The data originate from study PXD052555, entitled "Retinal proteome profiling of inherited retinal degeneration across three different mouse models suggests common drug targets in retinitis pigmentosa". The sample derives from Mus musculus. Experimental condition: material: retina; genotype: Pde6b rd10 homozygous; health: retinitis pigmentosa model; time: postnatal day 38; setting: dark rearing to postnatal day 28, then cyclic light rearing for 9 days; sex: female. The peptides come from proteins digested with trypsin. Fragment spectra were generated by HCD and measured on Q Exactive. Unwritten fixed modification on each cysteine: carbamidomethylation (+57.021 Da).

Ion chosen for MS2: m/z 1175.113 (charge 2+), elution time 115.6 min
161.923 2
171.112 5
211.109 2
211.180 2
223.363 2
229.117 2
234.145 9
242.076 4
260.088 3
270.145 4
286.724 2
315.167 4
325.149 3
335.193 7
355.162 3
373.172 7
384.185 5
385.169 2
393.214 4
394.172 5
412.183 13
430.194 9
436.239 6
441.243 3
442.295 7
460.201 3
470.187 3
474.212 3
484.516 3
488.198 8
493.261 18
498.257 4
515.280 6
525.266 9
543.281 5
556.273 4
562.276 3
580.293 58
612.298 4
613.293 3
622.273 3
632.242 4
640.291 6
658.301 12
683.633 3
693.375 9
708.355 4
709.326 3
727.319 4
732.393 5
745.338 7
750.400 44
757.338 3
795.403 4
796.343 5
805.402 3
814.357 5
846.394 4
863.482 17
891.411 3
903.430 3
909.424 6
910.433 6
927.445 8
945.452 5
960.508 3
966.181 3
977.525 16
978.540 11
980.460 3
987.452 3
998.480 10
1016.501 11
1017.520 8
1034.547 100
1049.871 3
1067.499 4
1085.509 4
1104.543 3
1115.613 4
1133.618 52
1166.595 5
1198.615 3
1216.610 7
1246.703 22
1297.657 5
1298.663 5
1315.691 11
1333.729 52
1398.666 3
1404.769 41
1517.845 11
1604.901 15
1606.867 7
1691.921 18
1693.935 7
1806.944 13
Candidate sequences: {"GLGSDLDSSLASLVGNLGISGTTSK": 0.99}
Modified residues: none
Calculated mass: 2348.2071 Da
Intensity explained: 79%
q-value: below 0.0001
Source protein: Clathrin coat assembly protein AP180 (Snap91, Q61548)
Location: 750-774
Organism: Mus musculus
Observed mass: 2348.211 Da
Order not shown by the fragments: G1-L2, G3-S4, S24-K25
Interpreted peaks: 171.112 b2 | 229.117 int. DL | 234.145 y2 | 242.076 int. GSD-H2O | 260.088 int. GSD | 315.167 b4 | 335.193 y3 | 373.172 int. LGSD | 412.183 b5-H2O | 430.194 b5 | 436.239 y4 | 493.261 y5 | 515.280 a6 | 525.266 b6-H2O | 543.281 b6 | 562.276 y6-H2O | 580.293 y6 | 640.291 b7-H2O | 658.301 b7 | 693.375 y7 | 727.319 b8-H2O | 732.393 y8-H2O | 745.338 b8 | 750.400 y8 | 814.357 b9-H2O | 863.482 y9 | 927.445 b10-H2O | 945.452 b10 | 960.508 y20^2 | 977.525 y10 | 998.480 b11-H2O | 1016.501 b11 | 1017.520 y11-NH3 | 1034.547 y11 | 1085.509 b12-H2O | 1115.613 y12-H2O | 1133.618 y12 | 1166.595 parent-NH3^2 | 1216.610 b13 | 1246.703 y13 | 1297.657 b14-H2O | 1298.663 b14-H2O M+1 | 1315.691 b14 | 1333.729 y14 | 1404.769 y15 | 1517.845 y16 | 1604.901 y17 | 1691.921 y18 | 1806.944 y19